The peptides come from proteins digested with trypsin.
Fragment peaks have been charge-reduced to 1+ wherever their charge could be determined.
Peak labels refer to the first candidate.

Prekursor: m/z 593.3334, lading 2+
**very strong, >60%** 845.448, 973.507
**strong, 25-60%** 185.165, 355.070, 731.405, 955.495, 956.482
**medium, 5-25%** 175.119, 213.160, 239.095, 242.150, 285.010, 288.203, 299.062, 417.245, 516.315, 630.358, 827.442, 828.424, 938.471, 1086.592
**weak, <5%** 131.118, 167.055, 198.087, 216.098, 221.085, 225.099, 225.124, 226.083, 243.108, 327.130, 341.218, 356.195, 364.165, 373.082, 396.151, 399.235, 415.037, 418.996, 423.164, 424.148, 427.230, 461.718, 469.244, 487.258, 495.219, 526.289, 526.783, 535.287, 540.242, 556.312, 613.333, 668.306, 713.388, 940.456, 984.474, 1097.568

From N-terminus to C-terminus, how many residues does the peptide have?
10 amino acid residues.

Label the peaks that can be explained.
y1 +R 175.119; y2 +L 288.203; y3 +E 417.245; y4 +V 516.315; y5 +N 630.358; y6 +T 731.405; y7 +N 845.448; y8 +Q 973.507; y8 2+ 487.258; y9 +L 1086.592; b2 +VL 213.160; b3 +Q 341.218; b5 +NT 556.312; y3-H2O 399.235; y5-NH3 613.333; y7-H2O 827.442; y7-NH3 828.424; y8-H2O 955.495; y8-NH3 956.482; y9-NH3 2+ 535.287; a2 185.165; internal-NT-H2O 198.087; internal-NT 216.098; internal-LQ 242.150; internal-QN 243.108; internal-LQN 356.195

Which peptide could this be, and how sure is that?
VLQNTNVELR (prob. 0.99)

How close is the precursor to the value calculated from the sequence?
Computed m/z 593.3329, giving +0.8 ppm error.

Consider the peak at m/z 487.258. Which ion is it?
The ion y8 2+ gives the peak at m/z 487.258; it corresponds to the last 8 residues (QNTNVELR), charge 2+.

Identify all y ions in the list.
y1, y2, y3, y4, y5, y6, y7, y8 and y9.

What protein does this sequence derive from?
SFRICE_006025 (LOC126911514, A0A2H1WWA6, Spodoptera frugiperda), residues 275 to 284; the same sequence is also encoded elsewhere (other genes: 1).